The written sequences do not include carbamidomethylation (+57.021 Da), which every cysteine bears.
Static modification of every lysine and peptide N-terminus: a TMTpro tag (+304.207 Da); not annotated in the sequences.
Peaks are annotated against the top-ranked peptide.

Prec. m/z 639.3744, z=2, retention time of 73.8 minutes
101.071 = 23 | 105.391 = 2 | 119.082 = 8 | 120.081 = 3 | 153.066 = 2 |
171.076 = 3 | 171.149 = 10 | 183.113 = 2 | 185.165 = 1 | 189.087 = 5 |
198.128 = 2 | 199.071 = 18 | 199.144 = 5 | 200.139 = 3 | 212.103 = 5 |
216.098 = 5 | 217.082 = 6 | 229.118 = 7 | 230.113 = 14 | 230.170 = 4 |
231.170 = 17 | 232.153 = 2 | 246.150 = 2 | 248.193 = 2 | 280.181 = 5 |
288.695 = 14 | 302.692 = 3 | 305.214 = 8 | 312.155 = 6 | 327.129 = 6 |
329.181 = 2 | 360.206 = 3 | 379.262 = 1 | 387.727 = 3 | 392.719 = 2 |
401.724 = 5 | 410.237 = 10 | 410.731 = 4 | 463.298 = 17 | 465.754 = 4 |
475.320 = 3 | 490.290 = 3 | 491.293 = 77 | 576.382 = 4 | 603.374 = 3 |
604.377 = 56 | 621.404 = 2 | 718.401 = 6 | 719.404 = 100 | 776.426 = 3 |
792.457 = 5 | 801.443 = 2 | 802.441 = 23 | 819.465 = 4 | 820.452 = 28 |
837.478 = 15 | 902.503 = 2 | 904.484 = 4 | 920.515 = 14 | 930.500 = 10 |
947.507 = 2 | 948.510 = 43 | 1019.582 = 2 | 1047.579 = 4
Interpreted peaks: 101.071 -> Imm-Q; 171.149 -> VV-CO internal; 189.087 -> DT-CO internal; 199.071 -> DT-H2O internal; 199.144 -> VV internal; 212.103 -> TQ-H2O internal; 217.082 -> DT internal; 229.118 -> LD internal; 230.113 -> TQ internal; 231.170 -> y2; 305.214 -> intact tag; 329.181 -> TQV internal; 463.298 -> a1; 491.293 -> b1; 576.382 -> a2; 604.377 -> b2; 719.404 -> b3; 792.457 -> a4; 802.441 -> b4-H2O; 820.452 -> b4; 920.515 -> a5; 930.500 -> b5-H2O; 948.510 -> b5; 1019.582 -> a6; 1047.579 -> b6
Interpretation: WLDTQVVL (prob. 50%); alternatively WIDTQVVL (prob. 50%)
Measured neutral mass: 1276.734 Da

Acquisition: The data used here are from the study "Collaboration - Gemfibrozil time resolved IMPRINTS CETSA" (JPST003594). Derived from Homo sapiens. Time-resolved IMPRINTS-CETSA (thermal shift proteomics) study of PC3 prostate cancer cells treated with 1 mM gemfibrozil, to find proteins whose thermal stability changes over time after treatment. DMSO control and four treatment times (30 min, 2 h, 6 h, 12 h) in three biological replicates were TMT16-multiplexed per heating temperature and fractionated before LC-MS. Sample conditions: strain: PC3; fraction: 12. The proteins underwent trypsin digestion. Mass spectrometer Q Exactive, fragmentation HCD.